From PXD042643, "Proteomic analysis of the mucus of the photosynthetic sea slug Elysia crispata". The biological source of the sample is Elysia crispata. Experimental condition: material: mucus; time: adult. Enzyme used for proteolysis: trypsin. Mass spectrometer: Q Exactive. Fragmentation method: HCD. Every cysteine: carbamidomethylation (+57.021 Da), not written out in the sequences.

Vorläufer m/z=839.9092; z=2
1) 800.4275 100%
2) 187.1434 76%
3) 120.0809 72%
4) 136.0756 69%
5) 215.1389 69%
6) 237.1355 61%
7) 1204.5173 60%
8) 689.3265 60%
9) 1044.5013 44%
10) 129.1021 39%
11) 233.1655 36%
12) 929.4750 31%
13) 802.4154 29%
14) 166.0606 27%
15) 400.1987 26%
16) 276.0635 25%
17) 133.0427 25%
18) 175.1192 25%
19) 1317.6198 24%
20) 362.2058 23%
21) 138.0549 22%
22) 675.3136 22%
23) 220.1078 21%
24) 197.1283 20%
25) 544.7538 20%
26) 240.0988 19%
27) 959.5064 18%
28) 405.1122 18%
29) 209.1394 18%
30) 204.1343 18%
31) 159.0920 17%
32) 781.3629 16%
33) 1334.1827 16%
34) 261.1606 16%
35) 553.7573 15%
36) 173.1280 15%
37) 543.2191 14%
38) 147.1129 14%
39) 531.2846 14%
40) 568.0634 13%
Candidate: TIFLCDEPATNELR (high, 99%)
Formula: C72H115N19O25S
Theoretical neutral mass: 1677.8032 Da
Error: +0.4 ppm
Intensity explained: 52%
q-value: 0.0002
Taxon: Elysia crispata
Precursor neutral mass: 1677.804 Da
Order not fixed by the main ion series: T1-I2, P8-T10, N11-L13
Interpreted peaks: 120.0809 [immonium F] | 133.0427 [immonium C(cam)] | 175.1192 [y1] | 187.1434 [a2] | 197.1283 [b2-H2O] | 215.1389 [b2] | 233.1655 [int IF-CO] | 261.1606 [int IF] | 276.0635 [int CD] | 362.2058 [b3] | 531.2846 [y4] | 800.4275 [y7] | 929.4750 [y8] | 1044.5013 [y9] | 1204.5173 [y10] | 1317.6198 [y11]